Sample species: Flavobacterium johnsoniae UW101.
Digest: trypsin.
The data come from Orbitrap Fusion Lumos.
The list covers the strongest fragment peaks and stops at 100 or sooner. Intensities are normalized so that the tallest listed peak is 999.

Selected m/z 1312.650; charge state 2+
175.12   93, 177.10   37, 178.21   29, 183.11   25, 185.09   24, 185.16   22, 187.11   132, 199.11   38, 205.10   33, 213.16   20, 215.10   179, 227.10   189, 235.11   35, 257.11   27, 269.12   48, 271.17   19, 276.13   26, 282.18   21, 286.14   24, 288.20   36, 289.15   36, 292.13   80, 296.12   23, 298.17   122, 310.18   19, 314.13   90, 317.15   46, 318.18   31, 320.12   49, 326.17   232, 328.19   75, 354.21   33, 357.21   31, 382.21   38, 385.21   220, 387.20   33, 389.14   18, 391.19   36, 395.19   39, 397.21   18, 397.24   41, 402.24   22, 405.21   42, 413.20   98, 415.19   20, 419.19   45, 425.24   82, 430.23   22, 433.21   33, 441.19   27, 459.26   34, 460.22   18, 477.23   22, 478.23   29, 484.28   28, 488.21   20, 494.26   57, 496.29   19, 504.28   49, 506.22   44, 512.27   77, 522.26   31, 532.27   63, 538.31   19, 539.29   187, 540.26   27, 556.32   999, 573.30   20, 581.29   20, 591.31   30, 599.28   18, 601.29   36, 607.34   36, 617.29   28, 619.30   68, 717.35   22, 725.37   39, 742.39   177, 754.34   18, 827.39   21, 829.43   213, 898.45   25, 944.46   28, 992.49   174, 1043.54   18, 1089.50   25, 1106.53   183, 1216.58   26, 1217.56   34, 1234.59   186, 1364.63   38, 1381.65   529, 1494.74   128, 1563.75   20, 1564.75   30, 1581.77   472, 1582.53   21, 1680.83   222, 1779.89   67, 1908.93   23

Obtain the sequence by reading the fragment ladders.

At charge 2+, a precursor m/z of 1312.650 gives a neutral mass of 2623.285 Da.

The y series is read from the C-terminus and starts from water plus a proton (19.018):
y1 175.12: +156.10 = R
y2 288.20: +113.08 = L/I
y3 402.24: +114.04 = N
y4 459.26: +57.02 = G
y5 556.32: +97.06 = P
y6 742.39: +186.07 = W
y7 829.43: +87.04 = S
y8 992.49: +163.06 = Y
y9 1106.53: +114.04 = N
y10 1234.59: +128.06 = Q
y11 1381.65: +147.06 = F
y12 1494.74: +113.09 = L/I
y13 1581.77: +87.03 = S
y14 1680.83: +99.06 = V
y15 1779.89: +99.06 = V
y16 1908.93: +129.04 = E
From: last y ion; to: whole peptide (MH+); difference: 715.36 = residues left unassigned

b ladder, starting at 1.007 for a proton, read from the N-terminus:
b2 215.10: +214.09 = a gap that may be D + V (this step gives no order)
b3 328.19: +113.09 = L/I
b4 385.21: +57.02 = G
b5 532.27: +147.06 = F
b6 619.30: +87.03 = S
b(n) 944.46: +325.16 = residues left unassigned
b(n) 1043.54: +99.08 = V

b 619.30 plus y 1908.93 differs from the neutral mass plus two protons by 97.07 = P

Result: {214.09}LGFSPEVVSLFQNYSWPGNLR, incomplete where a mass is shown. L stands for leucine or isoleucine, which have the same mass.

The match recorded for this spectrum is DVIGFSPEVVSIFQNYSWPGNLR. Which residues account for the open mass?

The gap of 214.09 is DV, calculated 214.095.
Calculated mass 2623.307 Da; observed 2623.285 Da.

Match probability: 99%
What each peak is: y1+ = 175.12, y2+ = 288.20, y3+ = 402.24, y4+ = 459.26, y5+ = 556.32, y6+ = 742.39, y7+ = 829.43, y8+ = 992.49, y9+ = 1106.53, y10+ = 1234.59, y11+ = 1381.65, y12+ = 1494.74, y13+ = 1581.77, y14+ = 1680.83, y15+ = 1779.89, y16+ = 1908.93, b2+ = 215.10, b3+ = 328.19, b4+ = 385.21, b5+ = 532.27, b6+ = 619.30, b9+ = 944.46, b10+ = 1043.54, y2-NH3+ = 271.17, y5-NH3+ = 539.29, y6-NH3+ = 725.37, y9-NH3+ = 1089.50, y10-H2O+ = 1216.58, y10-NH3+ = 1217.56, y11-NH3+ = 1364.63, y13-H2O+ = 1563.75, y13-NH3+ = 1564.75, b3-H2O+ = 310.18, b6-H2O+ = 601.29, b8-H2O+ = 827.39, a2+ = 187.11, a4+ = 357.21, a5+ = 504.28, a6+ = 591.31, int(GF-CO) = 177.10, int(SP) = 185.09, int(VI-CO) = 185.16, int(PE-CO) = 199.11, int(GF) = 205.10, int(VI) = 213.16, int(PE) = 227.10, int(FS) = 235.11, int(PGN) = 269.12, int(FQ) = 276.13, int(GFS) = 292.13, int(SPE-H2O) = 296.12, int(SPE) = 314.13, int(IGF) = 318.18, int(PEV) = 326.17, int(PGNL) = 382.21, int(IGFS) = 405.21, int(SPEV) = 413.20, int(PEVV) = 425.24, int(PEVVS) = 512.27